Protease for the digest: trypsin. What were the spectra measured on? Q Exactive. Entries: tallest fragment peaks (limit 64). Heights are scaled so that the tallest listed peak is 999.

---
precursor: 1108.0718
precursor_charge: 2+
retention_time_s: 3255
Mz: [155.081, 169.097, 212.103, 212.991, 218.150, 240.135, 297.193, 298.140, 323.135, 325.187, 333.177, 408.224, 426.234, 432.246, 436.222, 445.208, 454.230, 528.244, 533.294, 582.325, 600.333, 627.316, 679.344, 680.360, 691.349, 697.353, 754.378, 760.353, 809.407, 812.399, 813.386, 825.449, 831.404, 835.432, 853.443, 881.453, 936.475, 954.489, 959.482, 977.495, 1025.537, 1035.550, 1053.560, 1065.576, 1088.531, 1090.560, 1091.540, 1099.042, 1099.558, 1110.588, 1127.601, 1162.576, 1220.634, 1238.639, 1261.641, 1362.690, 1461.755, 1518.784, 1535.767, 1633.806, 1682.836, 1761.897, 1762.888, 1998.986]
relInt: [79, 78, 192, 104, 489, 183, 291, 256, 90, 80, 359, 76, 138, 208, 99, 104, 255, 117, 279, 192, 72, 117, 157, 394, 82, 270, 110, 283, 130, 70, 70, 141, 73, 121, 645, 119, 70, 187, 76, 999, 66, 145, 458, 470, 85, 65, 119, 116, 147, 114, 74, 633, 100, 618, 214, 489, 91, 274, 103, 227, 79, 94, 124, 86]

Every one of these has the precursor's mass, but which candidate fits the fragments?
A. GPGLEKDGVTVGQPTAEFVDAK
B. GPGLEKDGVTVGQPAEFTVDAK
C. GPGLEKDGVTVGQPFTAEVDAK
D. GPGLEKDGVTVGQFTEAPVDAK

(B)
In terms of matched b and y ions, the counts are 24 for A, 29 for B, 24 for C and 25 for D.

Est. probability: 0.90
Peak assignments:
| m/z | ion |
|---|---|
| 218.150 | y2 |
| 333.177 | y3 |
| 432.246 | y4 |
| 533.294 | y5 |
| 680.360 | y6 |
| 809.407 | y7 |
| 977.495 | y9 |
| 1162.576 | y11 |
| 1261.641 | y12 |
| 1362.690 | y13 |
| 1461.755 | y14 |
| 1518.784 | y15 |
| 1633.806 | y16 |
| 1761.897 | y17 |
| 881.453 | y17^2 |
| 155.081 | b2 |
| 212.103 | b3 |
| 325.187 | b4 |
| 454.230 | b5 |
| 582.325 | b6 |
| 697.353 | b7 |
| 754.378 | b8 |
| 853.443 | b9 |
| 954.489 | b10 |
| 1053.560 | b11 |
| 1110.588 | b12 |
| 1238.639 | b13 |
| 1535.767 | b16 |
| 1682.836 | b17 |
| 959.482 | y9-18 |
| 1088.531 | y10-17 |
| 436.222 | b5-18 |
| 679.344 | b7-18 |
| 835.432 | b9-18 |
| 936.475 | b10-18 |
| 1035.550 | b11-18 |
| 1220.634 | b13-18 |
| 297.193 | a4 |
| 426.234 | a5 |
| 825.449 | a9 |
| 1099.558 | precursor-17^2 |
| 169.097 | int PA |
| 298.140 | int PAE |
| 445.208 | int PAEF |
| 1762.888 | y17+i |